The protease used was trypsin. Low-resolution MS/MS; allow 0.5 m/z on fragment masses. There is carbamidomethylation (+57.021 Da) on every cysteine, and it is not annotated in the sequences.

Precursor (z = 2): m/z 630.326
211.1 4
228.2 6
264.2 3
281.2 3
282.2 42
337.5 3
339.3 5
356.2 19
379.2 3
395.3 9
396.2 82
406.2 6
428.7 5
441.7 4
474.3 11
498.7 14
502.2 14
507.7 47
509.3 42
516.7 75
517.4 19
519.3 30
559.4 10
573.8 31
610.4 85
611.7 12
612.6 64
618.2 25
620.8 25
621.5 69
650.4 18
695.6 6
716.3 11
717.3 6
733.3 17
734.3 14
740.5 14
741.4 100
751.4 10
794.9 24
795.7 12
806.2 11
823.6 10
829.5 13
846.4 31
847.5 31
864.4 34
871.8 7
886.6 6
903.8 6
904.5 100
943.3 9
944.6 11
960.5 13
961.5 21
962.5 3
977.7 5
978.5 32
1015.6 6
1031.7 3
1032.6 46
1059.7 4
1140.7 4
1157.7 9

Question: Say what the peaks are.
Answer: 282.2 [y2]; 396.2 [y3]; 509.3 [y4]; 610.4 [y5]; 741.4 [y6]; 904.5 [y7]; 1032.6 [y8]; 516.7 [y8^2+]; 573.8 [y9^2+]; 228.2 [b2]; 356.2 [b3]; 519.3 [b4]; 650.4 [b5]; 751.4 [b6]; 864.4 [b7]; 978.5 [b8]; 264.2 [y2-H2O]; 379.2 [y3-NH3]; 886.6 [y7-H2O]; 1015.6 [y8-NH3]; 211.1 [b2-NH3]; 339.3 [b3-NH3]; 502.2 [b4-NH3]; 733.3 [b6-H2O]; 960.5 [b8-H2O]; 961.5 [b8-NH3]; 621.5 [precursor-H2O^2+]; 962.5 [b8-NH3 isotope]

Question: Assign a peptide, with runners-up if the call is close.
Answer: LNQYMTLNPR[Label:13C(6)15N(4)]
Confidence: 0.99
Alternatives: none close

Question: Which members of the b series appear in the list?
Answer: b2, b3, b4, b5, b6, b7 and b8.

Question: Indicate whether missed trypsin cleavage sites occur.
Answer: Missed cleavages: none.